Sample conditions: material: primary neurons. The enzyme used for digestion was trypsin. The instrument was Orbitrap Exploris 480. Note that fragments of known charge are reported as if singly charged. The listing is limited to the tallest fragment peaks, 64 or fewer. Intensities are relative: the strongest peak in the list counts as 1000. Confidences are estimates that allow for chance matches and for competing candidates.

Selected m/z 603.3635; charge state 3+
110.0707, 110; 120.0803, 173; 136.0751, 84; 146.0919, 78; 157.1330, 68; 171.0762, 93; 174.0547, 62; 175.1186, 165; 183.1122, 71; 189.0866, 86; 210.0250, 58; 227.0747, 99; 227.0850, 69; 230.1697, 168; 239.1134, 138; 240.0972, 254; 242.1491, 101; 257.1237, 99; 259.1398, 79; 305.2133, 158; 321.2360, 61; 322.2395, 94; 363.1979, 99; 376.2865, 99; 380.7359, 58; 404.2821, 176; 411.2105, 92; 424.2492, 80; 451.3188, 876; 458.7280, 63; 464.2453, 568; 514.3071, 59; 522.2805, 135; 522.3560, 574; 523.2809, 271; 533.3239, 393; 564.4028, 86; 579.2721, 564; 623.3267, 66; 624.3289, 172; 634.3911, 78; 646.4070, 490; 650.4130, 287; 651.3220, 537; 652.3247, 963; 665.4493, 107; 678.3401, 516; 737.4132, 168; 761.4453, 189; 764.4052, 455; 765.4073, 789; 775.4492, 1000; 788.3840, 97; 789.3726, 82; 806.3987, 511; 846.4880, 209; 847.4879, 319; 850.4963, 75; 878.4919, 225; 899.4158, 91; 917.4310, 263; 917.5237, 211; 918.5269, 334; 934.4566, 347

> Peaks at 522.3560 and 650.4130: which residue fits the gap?
A gap of 128.0570 fits glutamine (Q), residue mass 128.0586.

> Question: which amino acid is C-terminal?
K, that is, lysine.

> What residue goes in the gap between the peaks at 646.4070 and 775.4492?
Gap 129.0422: glutamate (E), residue mass 129.0426.

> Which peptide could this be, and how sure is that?
[TMTpro]-VELEAALQQAK[TMTpro]
How sure: confident, 99%
Close rivals: none

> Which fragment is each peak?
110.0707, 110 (unknown); 120.0803, 173 (unknown); 136.0751, 84 (unknown); 146.0919, 78 (unknown); 157.1330, 68 (unknown); 171.0762, 93 (unknown); 174.0547, 62 (unknown); 175.1186, 165 (unknown); 183.1122, 71 (unknown); 189.0866, 86 (unknown); 210.0250, 58 (unknown); 227.0747, 99 (unknown); 227.0850, 69 (unknown); 230.1697, 168 (unknown); 239.1134, 138 (unknown); 240.0972, 254 (unknown); 242.1491, 101 (unknown); 257.1237, 99 (unknown); 259.1398, 79 (unknown); 305.2133, 158 (cleaved tag); 321.2360, 61 (unknown); 322.2395, 94 (unknown); 363.1979, 99 (unknown); 376.2865, 99 (a1); 380.7359, 58 (unknown); 404.2821, 176 (b1); 411.2105, 92 (unknown); 424.2492, 80 (unknown); 451.3188, 876 (y1); 458.7280, 63 (unknown); 464.2453, 568 (unknown); 514.3071, 59 (unknown); 522.2805, 135 (unknown); 522.3560, 574 (y2); 523.2809, 271 (unknown); 533.3239, 393 (b2); 564.4028, 86 (unknown); 579.2721, 564 (unknown); 623.3267, 66 (unknown); 624.3289, 172 (unknown); 634.3911, 78 (unknown); 646.4070, 490 (b3); 650.4130, 287 (y3); 651.3220, 537 (unknown); 652.3247, 963 (unknown); 665.4493, 107 (unknown); 678.3401, 516 (unknown); 737.4132, 168 (unknown); 761.4453, 189 (y4-17); 764.4052, 455 (unknown); 765.4073, 789 (unknown); 775.4492, 1000 (b4); 788.3840, 97 (unknown); 789.3726, 82 (unknown); 806.3987, 511 (unknown); 846.4880, 209 (b5); 847.4879, 319 (unknown); 850.4963, 75 (unknown); 878.4919, 225 (unknown); 899.4158, 91 (unknown); 917.4310, 263 (unknown); 917.5237, 211 (b6); 918.5269, 334 (unknown); 934.4566, 347 (unknown)

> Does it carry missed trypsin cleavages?
No site was missed.

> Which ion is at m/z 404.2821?
m/z 404.2821 is labelled b1, which refers to the first residue (V), charge 1+.

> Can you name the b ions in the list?
b1, b2, b3, b4, b5 and b6.

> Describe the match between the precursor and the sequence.
The error is -0.8 ppm relative to the theoretical m/z of 603.3640.